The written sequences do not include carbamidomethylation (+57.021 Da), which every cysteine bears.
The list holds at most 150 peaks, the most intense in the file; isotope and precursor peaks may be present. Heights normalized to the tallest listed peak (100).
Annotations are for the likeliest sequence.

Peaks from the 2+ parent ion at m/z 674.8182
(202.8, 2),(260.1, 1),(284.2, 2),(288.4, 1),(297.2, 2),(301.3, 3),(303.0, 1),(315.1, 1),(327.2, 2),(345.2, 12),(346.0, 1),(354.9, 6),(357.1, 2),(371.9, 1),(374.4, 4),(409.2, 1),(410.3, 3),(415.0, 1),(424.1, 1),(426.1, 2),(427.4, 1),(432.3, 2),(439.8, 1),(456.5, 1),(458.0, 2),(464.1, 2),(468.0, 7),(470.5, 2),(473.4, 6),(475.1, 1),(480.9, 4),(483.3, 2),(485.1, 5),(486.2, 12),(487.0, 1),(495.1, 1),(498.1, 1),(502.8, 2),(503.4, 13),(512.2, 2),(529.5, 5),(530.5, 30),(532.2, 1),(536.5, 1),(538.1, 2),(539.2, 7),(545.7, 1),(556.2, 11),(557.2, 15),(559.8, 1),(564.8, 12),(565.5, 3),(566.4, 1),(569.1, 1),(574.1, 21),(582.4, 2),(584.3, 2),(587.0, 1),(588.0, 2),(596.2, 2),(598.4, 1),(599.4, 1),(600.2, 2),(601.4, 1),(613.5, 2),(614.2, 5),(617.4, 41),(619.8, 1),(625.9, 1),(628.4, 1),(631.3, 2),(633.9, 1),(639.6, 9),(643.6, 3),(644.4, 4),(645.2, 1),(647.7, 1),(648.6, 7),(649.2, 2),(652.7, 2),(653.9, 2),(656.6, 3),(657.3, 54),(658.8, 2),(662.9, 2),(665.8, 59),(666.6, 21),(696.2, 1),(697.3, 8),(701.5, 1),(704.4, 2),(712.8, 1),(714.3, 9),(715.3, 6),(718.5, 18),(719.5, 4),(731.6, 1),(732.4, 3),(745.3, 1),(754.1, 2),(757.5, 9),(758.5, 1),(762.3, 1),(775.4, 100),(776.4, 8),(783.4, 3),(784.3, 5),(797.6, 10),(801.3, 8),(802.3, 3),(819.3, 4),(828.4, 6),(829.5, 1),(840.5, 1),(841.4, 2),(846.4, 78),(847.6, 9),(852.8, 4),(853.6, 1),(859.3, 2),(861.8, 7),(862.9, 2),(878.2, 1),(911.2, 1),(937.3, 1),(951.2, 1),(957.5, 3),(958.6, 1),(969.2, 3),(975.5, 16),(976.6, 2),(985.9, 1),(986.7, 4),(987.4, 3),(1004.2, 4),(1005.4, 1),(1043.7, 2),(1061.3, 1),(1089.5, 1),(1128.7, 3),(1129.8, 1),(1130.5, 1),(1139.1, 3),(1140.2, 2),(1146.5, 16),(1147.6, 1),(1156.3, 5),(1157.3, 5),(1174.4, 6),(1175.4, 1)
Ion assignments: {"345.2": "y3", "473.4": "y4", "530.5": "y5", "617.4": "y6", "718.5": "y7", "775.4": "y8", "846.4": "y9", "975.5": "y10", "1146.5": "y12", "639.6": "y13++", "503.4": "b5", "732.4": "b8", "819.3": "b9", "327.2": "y3-H2O", "828.4": "y9-H2O", "957.5": "y10-H2O", "564.8": "y12-H2O++", "485.1": "b5-H2O", "486.2": "b5-NH3", "556.2": "b6-H2O", "557.2": "b6-NH3", "614.2": "b7-NH3", "714.3": "b8-H2O", "801.3": "b9-H2O", "987.4": "b11-NH3", "574.1": "b6 or y12++", "665.8": "p-H2O++", "487.0": "b5-NH3 13C", "719.5": "y7 13C", "776.4": "y8 13C", "829.5": "y9-H2O 13C", "847.6": "y9 13C", "958.6": "y10-H2O 13C", "976.6": "y10 13C", "1147.6": "y12 13C"}
First choice: AMGNEAGTSGQGLR
Confidence in the match: 99%
Alternatives: none close
Elemental formula: C52H89N19O21S; Calculated mass: 1347.6201 Da; Error: +1.3 ppm; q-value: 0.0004; Protein: Ig domain-containing protein (FXB42_07885, A0A5D0WN88); Species: Acetobacterium wieringae; Precursor neutral mass: 1347.622 Da; Specificity: one end was not made by the enzyme; Residues whose order the peaks leave open: G3-N4, G12-R14

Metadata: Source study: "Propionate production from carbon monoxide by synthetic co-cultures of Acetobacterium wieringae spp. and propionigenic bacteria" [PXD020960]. Organisms in this study: Acetobacterium wieringae and Anaerotignum neopropionicum DSM 3847. Conditions of this sample: strain: Acetobacterium wieringae strain JM + Anaerotignum neopropionicum DSM 3847; material: cell pellet; treatment: carbon monoxide with 20 mM acetate; medium: basal medium with 1 mM formate, 0.1 g/L yeast extract, 20 mM acetate, CO/N2/CO2 (50:30:20) headspace; time: day 15; extract: SDS lysate, in-gel trypsin digest; fraction: gel slice 2. Enzymatic digestion was performed using trypsin. The measurements used LTQ Orbitrap as the mass spectrometer and CID for fragmentation. Fragment m/z values are accurate only to about 0.5.